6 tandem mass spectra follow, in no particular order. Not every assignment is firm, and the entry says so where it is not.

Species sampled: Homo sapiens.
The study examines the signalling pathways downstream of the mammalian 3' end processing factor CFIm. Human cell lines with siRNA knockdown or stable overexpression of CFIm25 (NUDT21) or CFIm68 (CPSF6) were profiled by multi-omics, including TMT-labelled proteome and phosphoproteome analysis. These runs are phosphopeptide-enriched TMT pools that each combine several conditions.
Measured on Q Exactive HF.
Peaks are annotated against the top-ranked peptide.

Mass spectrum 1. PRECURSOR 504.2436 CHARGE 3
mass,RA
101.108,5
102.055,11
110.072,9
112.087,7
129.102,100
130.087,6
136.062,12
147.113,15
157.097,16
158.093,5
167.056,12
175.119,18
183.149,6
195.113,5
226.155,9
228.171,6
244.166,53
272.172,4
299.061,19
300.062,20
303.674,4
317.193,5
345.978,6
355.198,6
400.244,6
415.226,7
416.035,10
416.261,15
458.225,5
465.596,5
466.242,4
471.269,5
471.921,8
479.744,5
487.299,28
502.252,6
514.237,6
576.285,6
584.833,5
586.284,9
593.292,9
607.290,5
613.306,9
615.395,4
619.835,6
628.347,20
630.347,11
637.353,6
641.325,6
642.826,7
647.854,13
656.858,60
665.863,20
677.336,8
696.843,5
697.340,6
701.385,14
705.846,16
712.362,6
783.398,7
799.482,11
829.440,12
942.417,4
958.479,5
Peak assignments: [(147.113, "y1 +K"), (244.166, "y2 +P"), (502.252, "y4 +EE"), (630.347, "y5 +K"), (701.385, "y6 +A"), (829.440, "y8 +GA"), (415.226, "y8²⁺"), (958.479, "y9 +E"), (479.744, "y9²⁺"), (228.171, "b2 +KV"), (129.102, "y1-H2O"), (130.087, "y1-NH3"), (226.155, "y2-H2O"), (355.198, "y3-H2O"), (593.292, "y12-H3PO4²⁺"), (642.826, "y13-H3PO4²⁺"), (641.325, "b7-H3PO4"), (712.362, "b8-H3PO4"), (783.398, "b9-H3PO4"), (101.108, "a1"), (458.225, "AKEE internal"), (102.055, "imm(E)")]
Rank 1: KVS[+79.9663]SAEGAAKEEPK [likely]; KVSS[+79.9663]AEGAAKEEPK [unlikely]

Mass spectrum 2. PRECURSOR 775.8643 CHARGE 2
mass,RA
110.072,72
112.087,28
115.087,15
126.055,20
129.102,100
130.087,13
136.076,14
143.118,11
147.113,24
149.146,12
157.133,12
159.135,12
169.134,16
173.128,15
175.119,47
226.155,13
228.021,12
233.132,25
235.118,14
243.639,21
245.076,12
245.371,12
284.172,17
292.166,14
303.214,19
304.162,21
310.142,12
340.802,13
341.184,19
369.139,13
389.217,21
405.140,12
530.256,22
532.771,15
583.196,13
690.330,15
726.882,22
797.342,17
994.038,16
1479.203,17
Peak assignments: no assignments
Rank 1: no confident match

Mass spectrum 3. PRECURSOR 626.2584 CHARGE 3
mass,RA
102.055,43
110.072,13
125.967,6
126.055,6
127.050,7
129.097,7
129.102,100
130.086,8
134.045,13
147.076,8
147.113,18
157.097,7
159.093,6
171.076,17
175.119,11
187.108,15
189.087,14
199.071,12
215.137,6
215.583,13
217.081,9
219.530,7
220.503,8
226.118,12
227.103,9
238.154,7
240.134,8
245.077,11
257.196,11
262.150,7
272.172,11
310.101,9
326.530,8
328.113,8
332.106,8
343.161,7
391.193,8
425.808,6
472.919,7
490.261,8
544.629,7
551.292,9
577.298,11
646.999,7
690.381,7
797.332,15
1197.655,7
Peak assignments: no assignments
Rank 1: no reliable match

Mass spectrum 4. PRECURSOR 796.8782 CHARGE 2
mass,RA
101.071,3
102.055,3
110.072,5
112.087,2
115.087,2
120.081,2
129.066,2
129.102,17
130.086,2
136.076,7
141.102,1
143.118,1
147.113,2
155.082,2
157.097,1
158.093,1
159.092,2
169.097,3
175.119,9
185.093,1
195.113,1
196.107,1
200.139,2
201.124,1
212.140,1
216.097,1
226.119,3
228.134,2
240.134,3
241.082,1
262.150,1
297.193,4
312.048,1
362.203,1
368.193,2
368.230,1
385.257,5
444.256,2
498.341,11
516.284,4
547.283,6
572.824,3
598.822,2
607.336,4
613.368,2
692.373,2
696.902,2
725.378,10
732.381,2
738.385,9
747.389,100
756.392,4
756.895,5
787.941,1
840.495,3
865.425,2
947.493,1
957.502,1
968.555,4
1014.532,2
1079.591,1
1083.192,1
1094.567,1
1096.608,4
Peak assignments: no assignments
Rank 1: none found

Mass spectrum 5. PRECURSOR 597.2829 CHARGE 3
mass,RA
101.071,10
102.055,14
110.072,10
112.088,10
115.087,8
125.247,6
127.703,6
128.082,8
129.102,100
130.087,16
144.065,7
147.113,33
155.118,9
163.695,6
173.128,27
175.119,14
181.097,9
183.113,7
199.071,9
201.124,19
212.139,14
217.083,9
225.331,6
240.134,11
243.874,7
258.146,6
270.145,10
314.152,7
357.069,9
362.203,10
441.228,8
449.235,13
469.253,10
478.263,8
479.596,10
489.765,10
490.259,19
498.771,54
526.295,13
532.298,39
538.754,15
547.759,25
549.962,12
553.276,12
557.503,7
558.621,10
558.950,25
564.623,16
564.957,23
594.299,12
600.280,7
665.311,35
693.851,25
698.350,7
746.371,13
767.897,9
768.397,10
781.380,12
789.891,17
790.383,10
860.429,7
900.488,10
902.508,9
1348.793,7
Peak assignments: no assignments
Rank 1: unidentified

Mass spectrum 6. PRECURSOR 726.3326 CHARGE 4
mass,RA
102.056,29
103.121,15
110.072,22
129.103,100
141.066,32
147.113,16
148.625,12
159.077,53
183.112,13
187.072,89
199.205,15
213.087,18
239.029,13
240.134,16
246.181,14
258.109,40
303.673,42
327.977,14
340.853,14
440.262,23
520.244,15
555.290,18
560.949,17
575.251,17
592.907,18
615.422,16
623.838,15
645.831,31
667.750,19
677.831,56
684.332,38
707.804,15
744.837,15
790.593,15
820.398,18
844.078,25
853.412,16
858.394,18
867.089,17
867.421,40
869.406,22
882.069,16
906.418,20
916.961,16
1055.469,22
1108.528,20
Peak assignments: no assignments
Rank 1: unassigned